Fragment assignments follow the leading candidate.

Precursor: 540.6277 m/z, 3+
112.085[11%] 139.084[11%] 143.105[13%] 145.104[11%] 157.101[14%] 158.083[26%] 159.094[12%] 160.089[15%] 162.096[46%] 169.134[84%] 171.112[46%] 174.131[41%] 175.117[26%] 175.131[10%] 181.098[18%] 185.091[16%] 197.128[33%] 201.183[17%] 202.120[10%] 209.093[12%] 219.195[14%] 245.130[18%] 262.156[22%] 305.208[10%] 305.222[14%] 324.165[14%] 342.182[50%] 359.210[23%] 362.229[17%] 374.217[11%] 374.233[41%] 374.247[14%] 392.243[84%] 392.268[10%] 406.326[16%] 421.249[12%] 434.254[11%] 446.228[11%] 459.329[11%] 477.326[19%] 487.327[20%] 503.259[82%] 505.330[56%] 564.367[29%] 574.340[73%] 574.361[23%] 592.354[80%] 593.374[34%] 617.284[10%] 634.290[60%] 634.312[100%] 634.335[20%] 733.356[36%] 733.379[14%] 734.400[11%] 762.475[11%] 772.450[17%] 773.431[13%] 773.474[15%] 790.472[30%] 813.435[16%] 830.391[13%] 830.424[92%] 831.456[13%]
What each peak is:
mz,ion
112.085,immonium R-NH3
169.134,int. PV-CO
175.117,y(1)+
185.091,int. SP
197.128,int. PV
305.208,intact tag
342.182,y(3)-NH3+
359.210,y(3)+
392.243,b(1)+
446.228,y(4)+
477.326,a(2)+
487.327,b(2)-H2O+
503.259,y(5)+
505.330,b(2)+
564.367,a(3)+
574.340,b(3)-H2O+
592.354,b(3)+
634.290,y(6)+
733.356,y(7)+
772.450,b(5)-H2O+
790.472,b(5)+
830.424,y(8)+
Rank 1: [+304.2054]-SLSPTPVMGSPSR
Match confidence: 0.99
Competing matches: none
Modified residues: an iTRAQ 8-plex tag on the N-terminus
Molecular formula: C62[13C]7H118N19[15N]O22S
Calculated mass: 1618.8655 Da
Cleavages seen: 10 of 12
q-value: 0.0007
Protein match: SAM domain-containing protein (PPFIBP1, A0ABI7XI43)
Residues: 391-403
Protein's organism: Felis catus
Precursor neutral mass: 1618.861 Da

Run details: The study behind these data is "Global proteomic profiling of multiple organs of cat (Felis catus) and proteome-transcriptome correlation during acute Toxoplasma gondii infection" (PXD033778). This one is from Felis catus. Recorded for this sample: time: 7 days post-infection. Protease used: trypsin. Instrument = TripleTOF 5600.